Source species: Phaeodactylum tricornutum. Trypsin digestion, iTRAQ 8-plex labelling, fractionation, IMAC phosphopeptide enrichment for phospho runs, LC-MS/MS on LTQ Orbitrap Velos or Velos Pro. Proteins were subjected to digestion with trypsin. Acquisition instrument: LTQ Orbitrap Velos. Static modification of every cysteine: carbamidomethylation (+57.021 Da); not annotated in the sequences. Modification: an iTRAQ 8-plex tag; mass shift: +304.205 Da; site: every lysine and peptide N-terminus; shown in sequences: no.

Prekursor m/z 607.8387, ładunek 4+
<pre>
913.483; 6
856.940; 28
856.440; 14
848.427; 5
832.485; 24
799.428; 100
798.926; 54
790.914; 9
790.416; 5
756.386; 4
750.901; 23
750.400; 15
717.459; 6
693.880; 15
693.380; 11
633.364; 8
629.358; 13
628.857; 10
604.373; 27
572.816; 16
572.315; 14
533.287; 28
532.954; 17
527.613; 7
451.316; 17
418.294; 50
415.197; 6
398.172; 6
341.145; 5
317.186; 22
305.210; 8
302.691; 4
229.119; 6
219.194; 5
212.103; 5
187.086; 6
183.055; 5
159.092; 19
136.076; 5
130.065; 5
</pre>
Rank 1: IWLDPNEINEIALANSRR, good, 90%
Modifications: only the fixed ones; Calculated mass: 2427.3177 Da; Precursor mass error: +3.3 ppm; Bond coverage: 8 of 17; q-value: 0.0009; Protein match: Ribosomal protein L19 (PHATRDRAFT_30262, B7GAA5); Protein positions: 23-40; Order not shown by the fragments: N9-R18
Fragment annotation: 159.092 [imm W], 212.103 [int(PN)], 229.119 [int(LD)], 305.210 [tag ion], 341.145 [int(PNE)], 415.197 [int(WLD)], 418.294 [b1+], 532.954 [y14+++], 533.287 [y14+++ iso1], 572.315 [y10++], 572.816 [y10++ iso1], 604.373 [b2+], 628.857 [y11++], 629.358 [y11++ iso1], 693.380 [y12++], 693.880 [y12++ iso1], 717.459 [b3+], 750.400 [y13++], 750.901 [y13++ iso1], 790.416 [y14-NH3++], 798.926 [y14++], 799.428 [y14++ iso1], 832.485 [b4+], 856.440 [y15++], 856.940 [y15++ iso1]